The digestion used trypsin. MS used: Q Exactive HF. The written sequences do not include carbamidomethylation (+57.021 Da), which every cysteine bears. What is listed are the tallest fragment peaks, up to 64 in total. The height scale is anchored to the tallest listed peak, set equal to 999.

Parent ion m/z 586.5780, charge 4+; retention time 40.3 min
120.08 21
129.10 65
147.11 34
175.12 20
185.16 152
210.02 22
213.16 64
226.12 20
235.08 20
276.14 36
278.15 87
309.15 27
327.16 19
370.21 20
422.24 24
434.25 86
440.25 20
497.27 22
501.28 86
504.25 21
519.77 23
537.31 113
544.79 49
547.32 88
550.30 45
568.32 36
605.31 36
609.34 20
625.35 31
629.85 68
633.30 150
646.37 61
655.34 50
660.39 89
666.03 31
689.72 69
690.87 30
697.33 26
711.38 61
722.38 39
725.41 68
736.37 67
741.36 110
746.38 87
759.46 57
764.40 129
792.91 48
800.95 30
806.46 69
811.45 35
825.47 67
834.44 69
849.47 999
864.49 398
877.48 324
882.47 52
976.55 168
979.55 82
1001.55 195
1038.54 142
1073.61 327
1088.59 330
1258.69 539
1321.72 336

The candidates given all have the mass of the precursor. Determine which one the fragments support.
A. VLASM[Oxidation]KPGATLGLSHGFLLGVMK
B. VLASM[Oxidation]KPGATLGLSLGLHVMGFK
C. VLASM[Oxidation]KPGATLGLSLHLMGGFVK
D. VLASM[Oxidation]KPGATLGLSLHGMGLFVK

A
For the b and y ions, the match counts are 16 for A, 12 for B, 12 for C and 13 for D.

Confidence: 0.99
What each peak is: imm(F) = 120.08; y1-H2O = 129.10; y1 = 147.11; a2 = 185.16; b2 = 213.16; int(PGA) = 226.12; int(SM[Oxidation]) = 235.08; int(M[Oxidation]K) = 276.14; y2 = 278.15; int(PGAT) = 327.16; y4 = 434.25; int(PGATL) = 440.25; int(PGATLG) = 497.27; y9++ = 501.28; y10++ = 544.79; y5 = 547.32; y18+++ = 609.34; y12++ = 629.85; b6 = 646.37; b7-H2O = 725.41; y16++ = 800.95; y17++ = 849.47; y8 = 864.49; y9 = 1001.55; y10 = 1088.59; y12 = 1258.69